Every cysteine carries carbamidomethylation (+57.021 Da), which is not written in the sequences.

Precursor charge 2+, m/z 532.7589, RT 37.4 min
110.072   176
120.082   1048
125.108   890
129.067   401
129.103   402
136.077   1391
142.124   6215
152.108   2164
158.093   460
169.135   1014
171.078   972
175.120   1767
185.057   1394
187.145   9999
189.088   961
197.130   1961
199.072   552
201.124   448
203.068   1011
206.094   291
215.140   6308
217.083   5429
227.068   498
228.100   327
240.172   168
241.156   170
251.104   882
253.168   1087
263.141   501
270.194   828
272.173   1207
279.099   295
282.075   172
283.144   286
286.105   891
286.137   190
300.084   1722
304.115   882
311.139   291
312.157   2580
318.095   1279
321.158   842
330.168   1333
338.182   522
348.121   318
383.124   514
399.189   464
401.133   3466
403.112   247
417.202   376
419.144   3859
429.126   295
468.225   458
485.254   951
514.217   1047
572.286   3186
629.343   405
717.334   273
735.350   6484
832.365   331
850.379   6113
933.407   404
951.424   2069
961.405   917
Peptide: LTDYSFYR
Conf.: 99%
Modified residues: none | Taxon: Homo sapiens | Order not fixed by the main ion series: none
Marked peaks: 120.082 is imm(F), 136.077 is imm(Y), 158.093 is y1-NH3, 175.120 is y1, 187.145 is a2, 189.088 is internal TD-CO, 197.130 is b2-H2O, 199.072 is internal TD-H2O, 215.140 is b2, 217.083 is internal TD, 251.104 is internal YS, 279.099 is internal DY, 283.144 is internal FY-CO, 311.139 is internal FY, 312.157 is b3-H2O, 321.158 is y2-NH3, 330.168 is b3, 338.182 is y2, 468.225 is y3-NH3, 485.254 is y3, 572.286 is y4, 717.334 is y5-H2O, 735.350 is y5, 832.365 is y6-H2O, 850.379 is y6, 933.407 is y7-H2O, 951.424 is y7

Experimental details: The sample is from Homo sapiens. Fragmented by HCD.